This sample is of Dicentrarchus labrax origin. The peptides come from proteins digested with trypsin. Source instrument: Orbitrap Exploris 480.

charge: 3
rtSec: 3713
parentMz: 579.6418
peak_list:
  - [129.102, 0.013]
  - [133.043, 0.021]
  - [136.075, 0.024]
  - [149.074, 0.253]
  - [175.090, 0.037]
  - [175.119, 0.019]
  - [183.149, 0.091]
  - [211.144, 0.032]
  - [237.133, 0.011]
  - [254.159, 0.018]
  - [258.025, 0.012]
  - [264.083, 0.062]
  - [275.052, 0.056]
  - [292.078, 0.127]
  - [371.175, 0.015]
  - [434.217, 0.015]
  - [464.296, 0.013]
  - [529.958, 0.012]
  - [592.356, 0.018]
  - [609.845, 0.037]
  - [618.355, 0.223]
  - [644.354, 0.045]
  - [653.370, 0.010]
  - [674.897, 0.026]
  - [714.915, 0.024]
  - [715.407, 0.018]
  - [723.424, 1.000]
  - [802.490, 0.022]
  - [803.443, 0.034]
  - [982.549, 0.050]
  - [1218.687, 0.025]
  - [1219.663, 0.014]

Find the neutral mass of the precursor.
Neutral mass: 1735.904 Da; formula: (m/z − 1.00728) × 3.

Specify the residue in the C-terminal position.
R, arginine.

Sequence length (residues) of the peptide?
Peptide length = 15 residues.

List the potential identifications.
* MC[Carbamidomethyl]PIPRPLQPLAMGR: 99%

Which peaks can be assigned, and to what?
175.119 y1; 434.217 y4; 644.354 y6; 982.549 y9; 618.355 y11²⁺; 674.897 y12²⁺; 723.424 y13²⁺; 803.443 y14²⁺; 292.078 b2; 1218.687 y11-NH3; 609.845 y11-NH3²⁺; 714.915 y13-NH3²⁺; 264.083 a2; 183.149 int PI-CO; 211.144 int PI; 254.159 int PR; 371.175 int C[Carbamidomethyl]PI; 464.296 int PIPR; 592.356 int PRPLQ; 133.043 imm C(cam)